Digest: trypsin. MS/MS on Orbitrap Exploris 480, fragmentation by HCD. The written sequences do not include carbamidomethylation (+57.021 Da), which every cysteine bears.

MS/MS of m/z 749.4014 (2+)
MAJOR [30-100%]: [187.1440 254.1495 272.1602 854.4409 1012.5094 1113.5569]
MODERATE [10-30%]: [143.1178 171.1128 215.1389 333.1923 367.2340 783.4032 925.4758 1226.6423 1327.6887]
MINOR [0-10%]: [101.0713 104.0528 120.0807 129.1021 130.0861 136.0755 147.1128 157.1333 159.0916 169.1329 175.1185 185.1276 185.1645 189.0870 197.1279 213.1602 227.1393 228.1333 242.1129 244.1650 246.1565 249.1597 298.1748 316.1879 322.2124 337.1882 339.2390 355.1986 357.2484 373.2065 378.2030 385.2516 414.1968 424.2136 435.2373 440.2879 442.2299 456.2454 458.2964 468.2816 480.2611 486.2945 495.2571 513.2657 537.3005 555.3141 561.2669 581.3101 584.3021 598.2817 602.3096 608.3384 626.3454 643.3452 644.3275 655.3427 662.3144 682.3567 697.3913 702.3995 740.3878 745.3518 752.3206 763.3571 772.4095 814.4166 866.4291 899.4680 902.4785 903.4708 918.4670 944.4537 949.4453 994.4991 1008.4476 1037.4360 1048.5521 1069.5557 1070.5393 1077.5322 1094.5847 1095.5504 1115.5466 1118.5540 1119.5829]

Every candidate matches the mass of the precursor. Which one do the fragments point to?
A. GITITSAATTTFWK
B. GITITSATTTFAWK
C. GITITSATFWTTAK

Answer A: GITITSAATTTFWK.

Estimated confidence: 0.99
Peak assignments:
mz,ion
147.1128,y1
333.1923,y2
480.2611,y3
581.3101,y4
682.3567,y5
783.4032,y6
854.4409,y7
925.4758,y8
1012.5094,y9
1113.5569,y10
1226.6423,y11
1327.6887,y12
171.1128,b2
272.1602,b3
486.2945,b5
129.1021,y1-H2O
130.0861,y1-NH3
994.4991,y9-H2O
1095.5504,y10-H2O
655.3427,y12-H2O(2+)
254.1495,b3-H2O
367.2340,b4-H2O
468.2816,b5-H2O
555.3141,b6-H2O
626.3454,b7-H2O
697.3913,b8-H2O
143.1178,a2
244.1650,a3
458.2964,a5
187.1440,IT-CO internal
189.0870,TS internal
197.1279,IT-H2O internal
215.1389,IT internal
298.1748,TIT-H2O internal
316.1879,TIT internal
373.2065,ITSA internal
120.0807,immonium F
159.0916,immonium W